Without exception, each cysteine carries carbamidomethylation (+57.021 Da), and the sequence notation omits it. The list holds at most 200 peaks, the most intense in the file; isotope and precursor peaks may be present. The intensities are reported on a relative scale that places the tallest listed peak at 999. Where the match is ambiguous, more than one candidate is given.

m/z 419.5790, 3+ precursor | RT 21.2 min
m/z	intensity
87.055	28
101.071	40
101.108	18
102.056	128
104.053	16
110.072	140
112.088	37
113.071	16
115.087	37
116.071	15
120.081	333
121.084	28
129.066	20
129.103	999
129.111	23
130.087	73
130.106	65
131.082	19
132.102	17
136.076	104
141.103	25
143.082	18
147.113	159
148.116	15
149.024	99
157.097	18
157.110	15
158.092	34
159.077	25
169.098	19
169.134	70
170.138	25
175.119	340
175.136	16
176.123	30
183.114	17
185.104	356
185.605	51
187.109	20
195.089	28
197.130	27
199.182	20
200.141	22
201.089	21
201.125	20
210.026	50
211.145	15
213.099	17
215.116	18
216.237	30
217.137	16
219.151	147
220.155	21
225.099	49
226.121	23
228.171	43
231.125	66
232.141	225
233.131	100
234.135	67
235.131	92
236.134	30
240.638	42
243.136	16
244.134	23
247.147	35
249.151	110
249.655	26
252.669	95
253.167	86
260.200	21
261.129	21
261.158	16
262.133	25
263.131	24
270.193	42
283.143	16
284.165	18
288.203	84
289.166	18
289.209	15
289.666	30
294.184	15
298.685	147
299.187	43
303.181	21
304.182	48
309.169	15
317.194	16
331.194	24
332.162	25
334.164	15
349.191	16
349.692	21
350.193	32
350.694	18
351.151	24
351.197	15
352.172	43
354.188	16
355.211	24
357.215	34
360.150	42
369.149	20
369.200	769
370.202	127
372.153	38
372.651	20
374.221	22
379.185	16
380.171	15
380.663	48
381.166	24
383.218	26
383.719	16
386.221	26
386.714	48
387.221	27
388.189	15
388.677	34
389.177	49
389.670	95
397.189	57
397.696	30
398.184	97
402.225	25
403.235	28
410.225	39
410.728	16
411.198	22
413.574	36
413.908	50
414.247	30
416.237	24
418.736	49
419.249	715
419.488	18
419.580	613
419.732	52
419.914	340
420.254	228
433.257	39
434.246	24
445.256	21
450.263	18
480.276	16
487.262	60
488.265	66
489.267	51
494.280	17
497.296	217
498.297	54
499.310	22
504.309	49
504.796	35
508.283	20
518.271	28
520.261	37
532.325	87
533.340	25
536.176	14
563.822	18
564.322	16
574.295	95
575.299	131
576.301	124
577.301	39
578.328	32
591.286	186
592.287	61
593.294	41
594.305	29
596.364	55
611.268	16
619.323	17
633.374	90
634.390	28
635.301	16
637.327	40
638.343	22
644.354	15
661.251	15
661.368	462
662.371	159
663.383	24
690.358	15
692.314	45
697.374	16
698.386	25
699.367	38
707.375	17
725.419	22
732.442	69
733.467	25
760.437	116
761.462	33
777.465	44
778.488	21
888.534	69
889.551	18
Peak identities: y1 +R = 175.119, y2 +G = 232.141, y3 +H = 369.200, y3++ = 185.104, y4 +K = 497.296, y4++ = 249.151, y5 +V = 596.364, y5++ = 298.685, b2 +LR = 270.193, b3 +Y = 433.257, b4 +V = 532.325, b5 +E = 661.368, b6 +V = 760.437, b7 +K = 888.534, y1-H2O = 157.110, y1-NH3 = 158.092, y2-NH3 = 215.116, y3-NH3 = 352.172, y4-NH3++ = 240.638, b2-NH3 = 253.167, a5 = 633.374, a6 = 732.442, p-H2O+++ = 413.574, p-NH3+++ = 413.908, p+++ = 419.580, int(HG) = 195.089, int(VK) = 228.171, int(EVK) = 357.215, K immonium = 101.108, E immonium = 102.056, H immonium = 110.072, R-NH3 immonium = 112.088, Y immonium = 136.076, y1 M+1 = 176.123, y3++ M+1 = 185.605, y4++ M+1 = 249.655, y5++ M+1 = 299.187, y3 M+1 = 370.202, p-NH3+++ M+1 = 414.247, p+++ M+1 = 419.914, y4 M+1 = 498.297, b5 M+1 = 662.371
Plausible peptides: {"LRYVEVKHGR": 0.99}
Modifications: none
Molecular formula: C56H93N19O14
Monoisotopic mass: 1255.7149 Da
Explained intensity: 42%
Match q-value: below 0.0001
Neutral mass: 1255.715 Da

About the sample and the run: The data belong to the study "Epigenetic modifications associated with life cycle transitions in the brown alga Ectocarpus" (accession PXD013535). Sample species: Ectocarpus siliculosus. Conditions of this sample: strain: Ec32; material: histones from isolated nuclei; extract: acid-extracted histones, SDS-PAGE gel band, protease digest. Enzyme used for proteolysis: trypsin. Fragmentation by HCD; spectra measured on Q Exactive HF-X.